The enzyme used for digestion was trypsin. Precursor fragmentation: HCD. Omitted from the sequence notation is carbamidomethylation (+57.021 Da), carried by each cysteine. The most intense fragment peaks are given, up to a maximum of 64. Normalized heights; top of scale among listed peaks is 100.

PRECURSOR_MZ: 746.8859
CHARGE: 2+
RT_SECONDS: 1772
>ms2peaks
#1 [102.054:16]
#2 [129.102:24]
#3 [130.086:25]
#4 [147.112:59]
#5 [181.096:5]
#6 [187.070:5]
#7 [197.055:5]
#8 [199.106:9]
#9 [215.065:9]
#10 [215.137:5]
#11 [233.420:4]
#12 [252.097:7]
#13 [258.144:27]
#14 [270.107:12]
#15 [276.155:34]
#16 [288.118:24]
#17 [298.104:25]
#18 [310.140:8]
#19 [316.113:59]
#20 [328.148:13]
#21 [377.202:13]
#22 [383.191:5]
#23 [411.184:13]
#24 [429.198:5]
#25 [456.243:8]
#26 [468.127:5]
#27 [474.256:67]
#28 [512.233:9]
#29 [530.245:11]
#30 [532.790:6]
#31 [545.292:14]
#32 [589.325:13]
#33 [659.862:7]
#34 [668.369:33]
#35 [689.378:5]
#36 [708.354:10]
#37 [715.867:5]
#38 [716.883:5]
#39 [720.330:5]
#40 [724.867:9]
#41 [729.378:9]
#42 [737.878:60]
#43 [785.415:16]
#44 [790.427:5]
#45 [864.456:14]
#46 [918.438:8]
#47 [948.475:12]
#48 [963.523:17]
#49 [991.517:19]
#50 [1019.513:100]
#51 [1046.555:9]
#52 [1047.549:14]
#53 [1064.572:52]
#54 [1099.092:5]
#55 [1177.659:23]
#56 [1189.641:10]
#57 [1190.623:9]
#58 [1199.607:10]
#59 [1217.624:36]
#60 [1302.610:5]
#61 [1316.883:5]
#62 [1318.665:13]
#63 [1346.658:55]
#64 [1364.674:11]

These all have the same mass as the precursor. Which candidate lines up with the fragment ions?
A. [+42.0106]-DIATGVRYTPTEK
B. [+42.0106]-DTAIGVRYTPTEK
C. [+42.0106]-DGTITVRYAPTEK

Selected: C, [+42.0106]-DGTITVRYAPTEK. How many b and y ions does each candidate match? 8 for A, 8 for B and 22 for C.

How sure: 0.99
Fragment annotation: 1019.513 b9, 474.256 y4, 737.878 p-H2O^2, 147.112 y1, 316.113 b3, 1346.658 b12, 1064.572 y9, 1217.624 b11, 276.155 y2, 668.369 y12^2, 258.144 y2-H2O, 298.104 b3-H2O, 130.086 y1-NH3, 129.102 y1-H2O, 288.118 a3, 1177.659 y10, 991.517 a9, 963.523 y8, 785.415 b7, 102.054 immonium E, 864.456 y7, 1047.549 y9-NH3, 545.292 y5, 589.325 y10^2, 1318.665 a12, 328.148 int(PTE), 411.184 b4-H2O, 377.202 y3, 948.475 b8, 530.245 b5, 1199.607 b11-H2O, 708.354 y6, 1046.555 y9-H2O, 199.106 int(PT), 215.065 b2, 512.233 b5-H2O, 456.243 y4-H2O, 310.140 int(PTE-H2O), 532.790 y9^2, 187.070 a2, 197.055 b2-H2O, 215.137 int(TI), 181.096 int(PT-H2O), 429.198 b4